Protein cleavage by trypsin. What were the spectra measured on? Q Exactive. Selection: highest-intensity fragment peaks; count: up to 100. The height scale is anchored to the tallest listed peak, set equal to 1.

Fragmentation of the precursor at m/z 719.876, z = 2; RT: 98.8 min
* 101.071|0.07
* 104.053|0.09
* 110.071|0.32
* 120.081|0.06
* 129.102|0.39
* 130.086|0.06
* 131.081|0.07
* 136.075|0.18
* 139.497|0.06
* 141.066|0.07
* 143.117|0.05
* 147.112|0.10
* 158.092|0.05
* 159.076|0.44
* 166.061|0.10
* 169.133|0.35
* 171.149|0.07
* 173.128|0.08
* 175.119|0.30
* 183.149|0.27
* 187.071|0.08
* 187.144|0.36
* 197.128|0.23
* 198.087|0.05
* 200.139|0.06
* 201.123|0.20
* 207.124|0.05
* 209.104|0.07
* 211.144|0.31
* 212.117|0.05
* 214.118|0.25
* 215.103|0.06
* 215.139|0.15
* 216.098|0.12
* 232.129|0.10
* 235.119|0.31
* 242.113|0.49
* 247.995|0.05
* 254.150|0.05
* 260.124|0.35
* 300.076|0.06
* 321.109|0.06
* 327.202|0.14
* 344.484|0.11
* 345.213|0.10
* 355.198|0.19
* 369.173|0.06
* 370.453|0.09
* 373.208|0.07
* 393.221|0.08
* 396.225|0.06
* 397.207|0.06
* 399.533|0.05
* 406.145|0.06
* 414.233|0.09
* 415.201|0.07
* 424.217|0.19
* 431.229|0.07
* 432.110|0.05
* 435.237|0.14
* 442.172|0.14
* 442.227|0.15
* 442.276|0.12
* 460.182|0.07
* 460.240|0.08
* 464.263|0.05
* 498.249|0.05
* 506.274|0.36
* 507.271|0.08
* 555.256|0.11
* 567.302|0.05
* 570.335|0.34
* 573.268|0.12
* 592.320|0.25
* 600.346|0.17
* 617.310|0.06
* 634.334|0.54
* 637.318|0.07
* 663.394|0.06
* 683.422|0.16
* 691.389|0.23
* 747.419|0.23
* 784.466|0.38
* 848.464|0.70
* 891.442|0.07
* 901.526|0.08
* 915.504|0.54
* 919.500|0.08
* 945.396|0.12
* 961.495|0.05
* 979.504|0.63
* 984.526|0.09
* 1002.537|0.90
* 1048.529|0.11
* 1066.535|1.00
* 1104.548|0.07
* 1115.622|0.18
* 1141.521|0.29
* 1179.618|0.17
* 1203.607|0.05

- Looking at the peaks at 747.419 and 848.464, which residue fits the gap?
  Between the peaks lies a gap of 101.045, matching threonine (T), for which the residue mass is 101.048.

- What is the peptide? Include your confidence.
  TGTLSMTIQAM(ox)LR
Estimated probability: 0.99

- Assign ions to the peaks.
  101.071: Q immonium, 104.053: M immonium, 131.081: a_2, 141.066: b_2-H2O, 158.092: y_1-NH3, 159.076: b_2, 175.119: y_1, 232.129: a_3, 242.113: b_3-H2O, 260.124: b_3, 345.213: a_4, 355.198: b_4-H2O, 373.208: b_4, 414.233: int(TIQA), 435.237: y_3, 442.227: b_5-H2O, 442.276: y_4-CH4SO, 460.240: b_5, 506.274: y_4, 570.335: y_5-CH4SO, 573.268: b_6-H2O, 617.310: y_5-NH3, 634.334: y_5, 683.422: y_6-CH4SO, 747.419: y_6, 784.466: y_7-CH4SO, 848.464: y_7, 915.504: y_8-CH4SO, 961.495: y_8-H2O, 979.504: y_8, 1002.537: y_9-CH4SO, 1048.529: y_9-H2O, 1066.535: y_9, 1115.622: y_10-CH4SO, 1179.618: y_10

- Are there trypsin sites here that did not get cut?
  No, none.